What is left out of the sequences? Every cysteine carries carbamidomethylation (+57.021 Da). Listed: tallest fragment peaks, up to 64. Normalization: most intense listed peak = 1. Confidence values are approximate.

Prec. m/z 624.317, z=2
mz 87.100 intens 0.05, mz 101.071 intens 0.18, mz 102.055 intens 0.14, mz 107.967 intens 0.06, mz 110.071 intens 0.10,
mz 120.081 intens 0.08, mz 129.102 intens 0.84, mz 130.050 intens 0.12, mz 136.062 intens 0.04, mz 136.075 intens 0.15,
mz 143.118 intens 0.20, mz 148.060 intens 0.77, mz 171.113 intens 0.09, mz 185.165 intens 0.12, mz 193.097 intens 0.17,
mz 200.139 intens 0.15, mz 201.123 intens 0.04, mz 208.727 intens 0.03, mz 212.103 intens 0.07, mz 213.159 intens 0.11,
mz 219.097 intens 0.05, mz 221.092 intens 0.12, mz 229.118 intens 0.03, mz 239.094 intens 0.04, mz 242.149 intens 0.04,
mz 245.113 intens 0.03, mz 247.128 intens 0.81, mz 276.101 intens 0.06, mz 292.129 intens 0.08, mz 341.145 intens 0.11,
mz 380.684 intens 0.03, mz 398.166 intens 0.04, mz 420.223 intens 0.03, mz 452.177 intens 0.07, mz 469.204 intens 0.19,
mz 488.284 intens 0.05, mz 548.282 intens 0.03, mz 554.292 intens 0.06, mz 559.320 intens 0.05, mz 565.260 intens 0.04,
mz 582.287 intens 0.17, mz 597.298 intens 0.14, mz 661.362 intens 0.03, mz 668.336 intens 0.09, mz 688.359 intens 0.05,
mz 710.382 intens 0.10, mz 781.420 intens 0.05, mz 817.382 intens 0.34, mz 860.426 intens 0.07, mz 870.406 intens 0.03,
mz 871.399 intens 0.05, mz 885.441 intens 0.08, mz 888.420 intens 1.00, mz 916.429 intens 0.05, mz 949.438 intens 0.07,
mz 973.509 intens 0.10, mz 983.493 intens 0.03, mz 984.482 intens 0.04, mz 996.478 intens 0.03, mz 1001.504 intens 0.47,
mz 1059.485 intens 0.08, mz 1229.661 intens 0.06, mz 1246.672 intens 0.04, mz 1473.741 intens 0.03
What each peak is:
m/z 102.055: immonium E
m/z 130.050: y1-18
m/z 136.075: immonium Y
m/z 148.060: y1
m/z 185.165: int IV-28
m/z 193.097: a2
m/z 200.139: int AK
m/z 212.103: int PN
m/z 213.159: int IV
m/z 221.092: b2
m/z 229.118: y2-18
m/z 242.149: int GAI
m/z 247.128: y2
m/z 292.129: b3
m/z 341.145: int PNE
m/z 380.684: b7^2
m/z 398.166: int PNEG
m/z 420.223: b4
m/z 469.204: int PNEGA
m/z 582.287: int PNEGAI
m/z 817.382: b8
m/z 860.426: a9
m/z 870.406: b9-18
m/z 871.399: b9-17
m/z 888.420: b9
m/z 973.509: a10
m/z 983.493: b10-18
m/z 984.482: b10-17
m/z 1001.504: b10
Top hit: GYAKPNEGAIVE [0.99]
Mods: none; Elemental formula: C55H86N14O19; Backbone bonds with an ion: 8 of 11; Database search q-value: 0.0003; Observed mass: 1246.619 Da; Stretches of unproven order: G1-Y2, P5-E7

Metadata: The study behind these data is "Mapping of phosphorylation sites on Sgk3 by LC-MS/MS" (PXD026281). The biological source of the sample is Homo sapiens. The sample: strain: HEK 293T cells (expression host); material: purified recombinant Sgk3 protein; extract: GluC digest. Digest: Glu-C. MS used: Q Exactive. Where isotope peaks gave a fragment's charge, it was converted to its singly charged m/z.